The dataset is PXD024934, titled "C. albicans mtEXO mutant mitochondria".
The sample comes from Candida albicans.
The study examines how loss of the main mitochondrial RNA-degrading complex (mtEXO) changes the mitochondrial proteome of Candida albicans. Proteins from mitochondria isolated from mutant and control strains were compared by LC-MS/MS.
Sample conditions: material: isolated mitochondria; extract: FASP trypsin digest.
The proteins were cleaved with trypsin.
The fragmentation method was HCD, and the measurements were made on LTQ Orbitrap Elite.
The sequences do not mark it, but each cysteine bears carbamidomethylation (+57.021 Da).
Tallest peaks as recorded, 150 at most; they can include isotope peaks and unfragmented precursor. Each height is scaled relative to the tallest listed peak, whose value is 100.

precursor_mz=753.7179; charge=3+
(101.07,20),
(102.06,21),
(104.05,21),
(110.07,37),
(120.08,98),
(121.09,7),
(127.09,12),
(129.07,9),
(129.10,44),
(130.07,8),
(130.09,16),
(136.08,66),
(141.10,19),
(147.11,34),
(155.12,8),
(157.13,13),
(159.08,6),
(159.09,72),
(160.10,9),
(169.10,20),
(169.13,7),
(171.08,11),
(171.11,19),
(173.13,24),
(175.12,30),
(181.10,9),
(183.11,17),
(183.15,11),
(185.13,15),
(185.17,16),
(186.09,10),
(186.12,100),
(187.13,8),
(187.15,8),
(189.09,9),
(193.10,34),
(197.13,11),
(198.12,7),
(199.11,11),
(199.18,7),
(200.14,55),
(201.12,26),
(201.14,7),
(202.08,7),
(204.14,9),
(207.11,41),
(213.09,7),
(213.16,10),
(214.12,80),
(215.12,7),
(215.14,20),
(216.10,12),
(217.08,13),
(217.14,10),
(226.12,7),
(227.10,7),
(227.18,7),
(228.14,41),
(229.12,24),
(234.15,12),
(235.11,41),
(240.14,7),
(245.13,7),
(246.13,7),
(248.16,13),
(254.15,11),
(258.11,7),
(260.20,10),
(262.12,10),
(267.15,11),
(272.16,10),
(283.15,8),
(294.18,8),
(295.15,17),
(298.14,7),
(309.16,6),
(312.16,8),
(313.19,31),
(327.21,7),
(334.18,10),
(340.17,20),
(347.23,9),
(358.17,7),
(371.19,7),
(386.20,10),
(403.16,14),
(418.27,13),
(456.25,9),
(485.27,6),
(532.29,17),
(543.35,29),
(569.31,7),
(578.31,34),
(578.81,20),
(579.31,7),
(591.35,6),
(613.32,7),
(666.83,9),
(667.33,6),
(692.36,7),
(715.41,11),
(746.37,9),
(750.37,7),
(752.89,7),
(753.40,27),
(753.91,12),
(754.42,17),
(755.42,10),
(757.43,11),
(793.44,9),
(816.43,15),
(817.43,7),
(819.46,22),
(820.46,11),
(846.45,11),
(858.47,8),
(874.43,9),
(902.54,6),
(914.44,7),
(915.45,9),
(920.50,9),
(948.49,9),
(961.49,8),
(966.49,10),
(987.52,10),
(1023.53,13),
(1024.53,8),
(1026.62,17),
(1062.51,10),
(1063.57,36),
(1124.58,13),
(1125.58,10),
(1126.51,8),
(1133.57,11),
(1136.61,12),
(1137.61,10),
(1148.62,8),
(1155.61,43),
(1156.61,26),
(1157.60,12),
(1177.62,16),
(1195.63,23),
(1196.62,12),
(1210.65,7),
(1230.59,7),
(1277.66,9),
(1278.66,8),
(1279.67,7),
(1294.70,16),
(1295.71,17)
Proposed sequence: TDWFNIVEVPAETPEKLDR - good, 90%
Modifications: none; Calculated monoisotopic mass: 2258.1219 Da; Precursor mass error: +4.4 ppm; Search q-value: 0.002; From protein: RNA-binding ribosome biosynthesis protein (MAK21, Q5ANI8); Protein positions: 230-248
Identified fragments: 102.06 imm. E, 120.08 imm. F, 121.09 imm. F iso1, 159.09 imm. W, 160.10 imm. W iso1, 175.12 y1+, 189.09 a2+, 217.08 b2+, 386.20 y3-NH3+, 403.16 b3+, 569.31 y10-H2O++, 578.31 y10++, 578.81 y10++ iso1, 579.31 y10++ iso2, 692.36 y12++, 757.43 y6+, 846.45 y15-H2O++, 858.47 y7+, 987.52 y8+, 1155.61 y10+, 1156.61 y10+ iso1